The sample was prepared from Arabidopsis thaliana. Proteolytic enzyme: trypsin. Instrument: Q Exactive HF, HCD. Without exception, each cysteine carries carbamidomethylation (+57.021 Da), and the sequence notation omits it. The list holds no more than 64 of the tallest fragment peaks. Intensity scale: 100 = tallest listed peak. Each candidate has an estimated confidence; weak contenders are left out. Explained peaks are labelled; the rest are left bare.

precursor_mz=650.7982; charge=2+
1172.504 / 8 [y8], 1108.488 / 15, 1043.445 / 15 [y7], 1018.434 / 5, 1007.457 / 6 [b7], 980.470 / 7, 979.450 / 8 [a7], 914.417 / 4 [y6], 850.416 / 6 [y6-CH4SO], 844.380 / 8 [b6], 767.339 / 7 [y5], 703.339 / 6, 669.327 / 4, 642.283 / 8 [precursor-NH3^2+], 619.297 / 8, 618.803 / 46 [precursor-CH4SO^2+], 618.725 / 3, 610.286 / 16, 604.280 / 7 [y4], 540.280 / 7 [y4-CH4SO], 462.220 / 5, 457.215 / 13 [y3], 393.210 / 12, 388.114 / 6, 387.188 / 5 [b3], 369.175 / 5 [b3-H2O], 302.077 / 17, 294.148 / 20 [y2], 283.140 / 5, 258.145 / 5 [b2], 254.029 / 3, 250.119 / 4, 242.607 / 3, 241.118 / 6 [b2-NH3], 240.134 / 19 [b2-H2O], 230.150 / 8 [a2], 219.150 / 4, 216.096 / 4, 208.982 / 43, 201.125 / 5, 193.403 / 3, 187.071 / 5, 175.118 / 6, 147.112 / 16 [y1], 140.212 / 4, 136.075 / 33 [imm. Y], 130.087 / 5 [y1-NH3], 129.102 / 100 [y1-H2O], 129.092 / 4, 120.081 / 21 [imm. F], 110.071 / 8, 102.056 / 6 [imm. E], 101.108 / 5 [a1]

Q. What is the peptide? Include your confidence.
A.
1. KEEFYFYM[+15.9949]K - 99%

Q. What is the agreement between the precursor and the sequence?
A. With a calculated m/z of 650.7996, the error comes to -2.1 ppm.

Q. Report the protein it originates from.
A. Prolyl endopeptidase (C24_LOCUS4033, A0A5S9WNP3), residues 699 to 707; number of other genes with the same peptide: 3.